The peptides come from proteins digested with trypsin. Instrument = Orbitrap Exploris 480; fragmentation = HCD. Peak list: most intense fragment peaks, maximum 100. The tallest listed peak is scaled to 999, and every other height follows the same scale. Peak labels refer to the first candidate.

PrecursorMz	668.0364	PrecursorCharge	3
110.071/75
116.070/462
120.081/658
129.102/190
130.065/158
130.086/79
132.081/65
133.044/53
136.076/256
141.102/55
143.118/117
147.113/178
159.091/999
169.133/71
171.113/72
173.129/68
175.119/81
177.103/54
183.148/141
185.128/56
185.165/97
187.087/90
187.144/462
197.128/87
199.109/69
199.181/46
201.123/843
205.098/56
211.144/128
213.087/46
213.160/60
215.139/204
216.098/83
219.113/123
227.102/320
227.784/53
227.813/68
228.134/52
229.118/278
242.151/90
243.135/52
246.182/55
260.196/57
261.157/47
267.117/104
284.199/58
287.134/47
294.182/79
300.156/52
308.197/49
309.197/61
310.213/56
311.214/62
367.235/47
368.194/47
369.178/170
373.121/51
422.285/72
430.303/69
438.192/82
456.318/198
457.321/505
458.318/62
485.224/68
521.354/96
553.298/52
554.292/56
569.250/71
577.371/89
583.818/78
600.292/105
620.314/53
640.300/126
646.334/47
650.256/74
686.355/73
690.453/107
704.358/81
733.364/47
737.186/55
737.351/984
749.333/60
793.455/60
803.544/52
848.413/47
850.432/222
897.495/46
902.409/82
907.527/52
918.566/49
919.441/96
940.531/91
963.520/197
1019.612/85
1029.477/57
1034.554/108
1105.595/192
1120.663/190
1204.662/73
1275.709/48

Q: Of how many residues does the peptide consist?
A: 19 residues long.

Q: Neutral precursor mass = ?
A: 2001.087 Da = 3 × (m/z − 1.00728).

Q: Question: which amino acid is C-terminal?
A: Histidine, symbol H.

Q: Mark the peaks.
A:
- 569.250: y4
- 640.300: y5 +A
- 737.351: y6 +P
- 369.178: y6^2
- 850.432: y7 +L
- 963.520: y8 +L
- 1034.554: y9 +A
- 1105.595: y10 +A
- 553.298: y10^2
- 1204.662: y11 +V
- 1275.709: y12 +A
- 229.118: b2 +DI
- 300.156: b3 +A
- 897.495: b9
- 201.123: a2
- 242.151: int(AVA)
- 284.199: int(VLA)
- 287.134: int(ANT)
- 110.071: imm(H)
- 133.044: imm(C(cam))

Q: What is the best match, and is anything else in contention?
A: DIANTVLAVAALLPAC[Carbamidomethyl]RPH, probability 0.99

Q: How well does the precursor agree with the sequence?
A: The m/z should be 668.0349 in theory, so the error is +2.2 ppm.

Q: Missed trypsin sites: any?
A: No site was missed.